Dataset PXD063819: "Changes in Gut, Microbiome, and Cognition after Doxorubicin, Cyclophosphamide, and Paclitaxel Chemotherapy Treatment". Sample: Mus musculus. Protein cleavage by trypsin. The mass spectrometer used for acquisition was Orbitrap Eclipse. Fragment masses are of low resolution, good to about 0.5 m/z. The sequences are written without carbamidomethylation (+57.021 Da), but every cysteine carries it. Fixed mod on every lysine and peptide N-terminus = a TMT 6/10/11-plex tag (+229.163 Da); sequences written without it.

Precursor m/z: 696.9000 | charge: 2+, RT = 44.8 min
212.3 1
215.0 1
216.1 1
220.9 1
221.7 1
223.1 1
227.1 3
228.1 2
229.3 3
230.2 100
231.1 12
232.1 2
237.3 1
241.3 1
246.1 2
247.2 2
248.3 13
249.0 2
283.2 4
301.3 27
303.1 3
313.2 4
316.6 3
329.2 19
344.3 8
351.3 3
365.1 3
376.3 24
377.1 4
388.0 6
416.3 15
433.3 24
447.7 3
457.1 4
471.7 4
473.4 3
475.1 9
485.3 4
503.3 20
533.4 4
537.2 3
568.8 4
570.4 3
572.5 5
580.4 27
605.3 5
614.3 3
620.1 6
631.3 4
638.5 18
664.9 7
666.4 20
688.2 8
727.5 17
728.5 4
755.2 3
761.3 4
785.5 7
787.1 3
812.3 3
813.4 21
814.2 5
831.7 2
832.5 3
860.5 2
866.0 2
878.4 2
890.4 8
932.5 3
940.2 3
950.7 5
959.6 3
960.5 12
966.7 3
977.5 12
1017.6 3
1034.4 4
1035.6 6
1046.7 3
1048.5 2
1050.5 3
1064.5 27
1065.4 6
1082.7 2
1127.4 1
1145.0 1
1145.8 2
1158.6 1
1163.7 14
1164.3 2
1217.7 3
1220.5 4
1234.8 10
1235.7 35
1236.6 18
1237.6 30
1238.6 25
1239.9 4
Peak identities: y1 +K 376.3, y2 +G 433.3, y3 +F 580.4, y4 +F 727.5, y5 +Y 890.4, y6 +S 977.5, y7 +S 1064.5, b1 +V 329.2, b2 +S 416.3, b3 +S 503.3, b4 +Y 666.4, b5 +F 813.4, b6 +F 960.5, b7 +G 1017.6, y6-H2O 959.6, b3-H2O 485.3, a1 301.3, a5 785.5, prec-H2O++ 688.2, y4 iso1 728.5, y7 iso1 1065.4
Possible sequences:
- VSSYFFGK | secure
Mods: only the fixed ones
Mass error: -0.0 ppm
Explained intensity: 39%
Backbone bonds with an ion: 7 of 7
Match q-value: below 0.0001
Observed mass: 1391.785 Da
Order taken from the database: none